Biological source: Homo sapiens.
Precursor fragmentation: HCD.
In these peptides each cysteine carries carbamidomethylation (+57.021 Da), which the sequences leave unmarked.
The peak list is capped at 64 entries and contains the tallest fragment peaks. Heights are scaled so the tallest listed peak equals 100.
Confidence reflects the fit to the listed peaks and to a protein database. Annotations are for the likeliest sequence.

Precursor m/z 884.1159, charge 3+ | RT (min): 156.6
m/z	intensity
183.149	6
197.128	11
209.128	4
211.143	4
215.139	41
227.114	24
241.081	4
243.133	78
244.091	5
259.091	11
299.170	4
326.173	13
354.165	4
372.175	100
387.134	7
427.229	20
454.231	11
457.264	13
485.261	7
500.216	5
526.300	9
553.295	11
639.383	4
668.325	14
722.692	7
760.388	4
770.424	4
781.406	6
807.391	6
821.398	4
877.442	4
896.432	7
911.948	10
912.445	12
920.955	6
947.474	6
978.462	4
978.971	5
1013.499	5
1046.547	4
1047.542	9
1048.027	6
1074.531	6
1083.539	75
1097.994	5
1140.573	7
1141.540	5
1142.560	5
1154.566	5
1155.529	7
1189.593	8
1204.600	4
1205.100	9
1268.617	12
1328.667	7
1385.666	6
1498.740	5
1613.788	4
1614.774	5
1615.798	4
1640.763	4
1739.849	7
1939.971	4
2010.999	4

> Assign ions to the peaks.
227.114,y2 +AH
427.229,y4 +TV
526.300,y5 +V
639.383,y6 +L
770.424,y7 +M
1013.499,y9 +NE
1142.560,y10 +E
1385.666,y12 +DK
1498.740,y13 +I
1613.788,y14 +D
807.391,y14(2+)
920.955,y16(2+) +QV
978.462,y17(2+) +D
1083.539,y19(2+) +PL
760.388,y20(3+) +I
1204.600,y21(2+) +E
243.133,b2 +IE
372.175,b3 +E
485.261,b4 +I
911.948,y16-18(2+)
912.445,y16-17(2+)
1074.531,y19-18(2+)
354.165,b3-18
1154.566,b20-17(2+)
215.139,a2
457.264,a4
183.149,internal IP-28
211.143,internal IP
241.081,internal EE-18
244.091,internal DQ
259.091,internal EE
454.231,internal PLDQ
553.295,internal PLDQV
668.325,internal PLDQVD
978.971,y17(2+) M+1
1205.100,y21(2+) M+1

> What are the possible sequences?
IEEIPLDQVDIDKENEMLVTVAH
Confidence: 99%
Other possibilities: n/a